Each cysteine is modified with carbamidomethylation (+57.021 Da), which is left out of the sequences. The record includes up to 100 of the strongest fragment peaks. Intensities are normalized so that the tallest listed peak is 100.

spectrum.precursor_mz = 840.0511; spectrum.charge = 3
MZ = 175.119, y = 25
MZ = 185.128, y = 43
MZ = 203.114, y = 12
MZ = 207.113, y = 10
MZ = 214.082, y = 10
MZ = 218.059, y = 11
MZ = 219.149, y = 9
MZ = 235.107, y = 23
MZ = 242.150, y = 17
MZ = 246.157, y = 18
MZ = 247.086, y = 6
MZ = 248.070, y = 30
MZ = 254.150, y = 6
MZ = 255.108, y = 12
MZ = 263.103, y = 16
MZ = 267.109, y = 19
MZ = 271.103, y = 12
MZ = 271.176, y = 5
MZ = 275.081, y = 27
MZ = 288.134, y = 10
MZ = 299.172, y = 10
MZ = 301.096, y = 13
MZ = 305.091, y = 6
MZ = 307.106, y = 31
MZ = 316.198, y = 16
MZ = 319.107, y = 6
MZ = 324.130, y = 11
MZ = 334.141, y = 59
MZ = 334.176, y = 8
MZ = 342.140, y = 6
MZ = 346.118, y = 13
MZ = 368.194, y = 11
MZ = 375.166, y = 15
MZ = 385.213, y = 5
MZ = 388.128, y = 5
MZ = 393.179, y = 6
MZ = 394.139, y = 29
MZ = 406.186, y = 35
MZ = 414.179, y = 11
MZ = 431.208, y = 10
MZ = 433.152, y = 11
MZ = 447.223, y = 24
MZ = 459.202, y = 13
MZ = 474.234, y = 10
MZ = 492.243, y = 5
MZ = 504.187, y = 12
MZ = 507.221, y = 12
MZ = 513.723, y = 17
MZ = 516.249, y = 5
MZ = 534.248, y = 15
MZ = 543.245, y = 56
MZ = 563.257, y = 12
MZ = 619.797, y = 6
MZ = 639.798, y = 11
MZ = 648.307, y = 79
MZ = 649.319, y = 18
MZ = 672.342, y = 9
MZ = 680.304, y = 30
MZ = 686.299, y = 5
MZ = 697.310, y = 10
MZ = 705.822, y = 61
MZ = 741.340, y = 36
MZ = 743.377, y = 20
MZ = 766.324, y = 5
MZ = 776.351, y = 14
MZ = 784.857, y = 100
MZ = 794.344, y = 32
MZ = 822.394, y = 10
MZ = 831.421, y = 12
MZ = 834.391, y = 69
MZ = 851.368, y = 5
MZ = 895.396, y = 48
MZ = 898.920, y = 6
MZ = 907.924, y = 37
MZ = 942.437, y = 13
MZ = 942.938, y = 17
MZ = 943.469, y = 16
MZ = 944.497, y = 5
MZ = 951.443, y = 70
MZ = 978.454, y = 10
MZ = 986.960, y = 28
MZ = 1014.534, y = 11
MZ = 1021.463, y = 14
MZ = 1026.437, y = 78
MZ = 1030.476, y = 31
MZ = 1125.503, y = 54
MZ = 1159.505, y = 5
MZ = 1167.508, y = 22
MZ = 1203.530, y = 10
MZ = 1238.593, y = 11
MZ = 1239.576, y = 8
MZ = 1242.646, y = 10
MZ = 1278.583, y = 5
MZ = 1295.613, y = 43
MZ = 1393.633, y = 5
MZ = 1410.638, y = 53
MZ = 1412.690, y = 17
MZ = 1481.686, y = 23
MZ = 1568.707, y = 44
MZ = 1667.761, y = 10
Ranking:
1) LAGGCSASFVSAN(+0.98)GLVMTNHHCAR - high, 99%
Mods: deamidation on N13 | Formula: C103H164N34O34S3 | Theoretical neutral mass: 2517.1311 Da | Mass error: +0.1 ppm | Share of listed intensity explained: 72% | Observed mass: 2517.131 Da
What each peak is: 175.12 (y1) | 185.13 (b2) | 207.11 (internal SF-CO) | 218.06 (internal GC) | 235.11 (internal SF) | 242.15 (b3) | 246.16 (y2) | 248.07 (internal CS) | 271.18 (a4) | 275.08 (internal GGC) | 299.17 (b4) | 301.10 (internal CSA-H2O) | 305.09 (internal GCS) | 319.11 (internal CSA) | 334.18 (internal SFV) | 346.12 (internal AGGC) | 393.18 (internal SASF) | 406.19 (y3) | 431.21 (a5) | 459.20 (b5) | 513.72 (y8 2+) | 543.25 (y4) | 563.26 (y9 2+) | 619.80 (y10 2+) | 639.80 (y11-NH3 2+) | 648.31 (y11 2+) | 680.30 (y5) | 686.30 (b8-H2O) | 697.31 (y12-NH3 2+) | 705.82 (y12 2+) | 741.34 (y13 2+) | 784.86 (y14 2+) | 794.34 (y6) | 834.39 (y15 2+) | 851.37 (b9) | 895.40 (y7) | 898.92 (y16-H2O 2+) | 907.92 (y16 2+) | 942.44 (y17-H2O 2+) | 942.94 (y17-H2O 2+ isotope) | 951.44 (y17 2+) | 978.45 (y18-NH3 2+) | 986.96 (y18 2+) | 1021.46 (y19-H2O 2+) | 1026.44 (y8) | 1030.48 (y19 2+) | 1125.50 (y9) | 1167.51 (y22 2+) | 1238.59 (y10) | 1278.58 (y11-NH3) | 1295.61 (y11) | 1393.63 (b15) | 1410.64 (y12) | 1481.69 (y13) | 1568.71 (y14) | 1667.76 (y15)

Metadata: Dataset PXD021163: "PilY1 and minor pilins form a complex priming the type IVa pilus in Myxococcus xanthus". The sample is from Myxococcus xanthus DK 1622. Sample conditions: strain: DK1622 derivative. Peptides were produced with trypsin as the protease. Measurements were performed with Q Exactive as the instrument.